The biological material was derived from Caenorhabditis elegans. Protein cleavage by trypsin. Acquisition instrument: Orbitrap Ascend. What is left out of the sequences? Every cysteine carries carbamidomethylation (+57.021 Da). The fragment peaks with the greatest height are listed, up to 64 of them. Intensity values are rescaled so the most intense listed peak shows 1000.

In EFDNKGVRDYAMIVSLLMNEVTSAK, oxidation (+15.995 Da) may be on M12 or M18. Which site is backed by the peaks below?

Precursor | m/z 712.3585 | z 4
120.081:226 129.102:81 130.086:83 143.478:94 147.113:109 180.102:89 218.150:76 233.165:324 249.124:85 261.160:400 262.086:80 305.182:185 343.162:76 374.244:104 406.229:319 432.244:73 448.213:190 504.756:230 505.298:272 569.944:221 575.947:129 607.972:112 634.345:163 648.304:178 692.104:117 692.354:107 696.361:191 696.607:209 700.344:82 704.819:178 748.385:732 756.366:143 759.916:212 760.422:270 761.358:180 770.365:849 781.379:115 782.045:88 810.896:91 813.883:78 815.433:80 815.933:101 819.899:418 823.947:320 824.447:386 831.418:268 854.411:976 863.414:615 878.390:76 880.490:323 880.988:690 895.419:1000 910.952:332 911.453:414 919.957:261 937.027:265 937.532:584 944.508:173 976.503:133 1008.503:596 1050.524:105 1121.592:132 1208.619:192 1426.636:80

Assigned site M18: EFDNKGVRDYAMIVSLLM[+15.9949]NEVTSAK. Placement on M18 fits b13(2+) at 770.365, b15(2+) at 863.414 and y8 at 895.419; placement on M12 does not.

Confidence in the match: 99%
Fragment matches: 147.113: y1, 218.150: y2, 305.182: y3, 406.229: y4, 505.298: y5, 634.345: y6, 748.385: y7, 895.419: y8, 448.213: y8(2+), 1008.503: y9, 504.756: y9(2+), 1121.592: y10, 1208.619: y11, 648.304: b11(2+), 1426.636: b12, 770.365: b13(2+), 819.899: b14(2+), 863.414: b15(2+), 575.947: b15(3+), 919.957: b16(2+), 976.503: b17(2+), 700.344: b18(3+), 781.379: b20(3+), 129.102: y1-H2O, 130.086: y1-NH3, 831.418: y8-CH4SO, 878.390: y8-NH3, 944.508: y9-CH4SO, 704.819: b12-H2O(2+), 761.358: b13-H2O(2+), 810.896: b14-H2O(2+), 854.411: b15-H2O(2+), 910.952: b16-H2O(2+), 911.453: b16-NH3(2+), 249.124: a2, 696.361: prec-CH4SO(4+), 262.086: internal M[+15.9949]N, 343.162: internal NEV, 120.081: immonium F, 696.607: prec-CH4SO(4+) iso1